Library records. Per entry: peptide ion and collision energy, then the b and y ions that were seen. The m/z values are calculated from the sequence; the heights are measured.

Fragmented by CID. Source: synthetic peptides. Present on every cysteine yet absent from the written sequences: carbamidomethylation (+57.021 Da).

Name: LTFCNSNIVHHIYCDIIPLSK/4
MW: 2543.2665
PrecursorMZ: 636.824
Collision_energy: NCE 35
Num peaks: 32
215.139 3 b2
444.282 15 y4
473.257 2 y8(2+)
532.285 1 y13(3+)
533.929 2 b13(3+)
554.789 1 y9(2+)
557.366 10 y5
587.273 4 b14(3+)
611.331 1 y10(2+)
625.615 5 b15(3+)
662.317 2 b11(2+)
663.310 2 b16(3+)
670.450 2 y6
675.019 3 y17(3+)
679.860 1 y11(2+)
701.005 1 b17(3+)
718.859 2 b12(2+)
728.363 11 y18(3+)
748.390 6 y12(2+)
777.385 100 y19(3+)
785.477 4 y7
797.924 9 y13(2+)
800.390 3 b13(2+)
811.068 33 y20(3+)
837.356 1 b7
854.466 2 y14(2+)
911.488 1 y15(2+)
937.919 11 b15(2+)
945.507 4 y8
955.004 1 y16(2+)
994.461 19 b16(2+)
1051.003 3 b17(2+)

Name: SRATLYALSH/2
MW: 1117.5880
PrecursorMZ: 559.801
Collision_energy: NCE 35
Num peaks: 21
243.109 31 y2
244.140 6 b2
315.178 2 b3
346.690 1 b6(2+)
356.193 12 y3
382.208 4 b7(2+)
402.716 1 y7(2+)
416.225 4 b4
427.230 21 y4
438.751 3 b8(2+)
482.267 7 b9(2+)
516.285 9 y9(2+)
529.309 13 b5
590.293 8 y5
692.373 22 b6
703.377 4 y6
763.410 38 b7
804.425 3 y7
875.462 8 y8
876.494 96 b8
963.526 100 b9

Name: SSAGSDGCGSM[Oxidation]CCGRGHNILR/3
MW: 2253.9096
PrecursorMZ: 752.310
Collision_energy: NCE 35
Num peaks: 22
303.130 2 b4
390.162 2 b5
461.770 3 y8(2+)
505.189 5 b6
515.330 3 y4
541.785 4 y9(2+)
621.801 7 y10(2+)
652.389 4 y5
709.410 5 y6
722.241 5 b8
738.834 7 y12(2+)
767.345 31 y13(2+)
847.361 16 y14(2+)
866.294 2 b10
870.801 2 b17(2+)
875.871 100 y15(2+)
927.822 4 b18(2+)
933.385 51 y16(2+)
976.901 32 y17(2+)
984.364 1 b19(2+)
1005.411 67 y18(2+)
1040.930 30 y19(2+)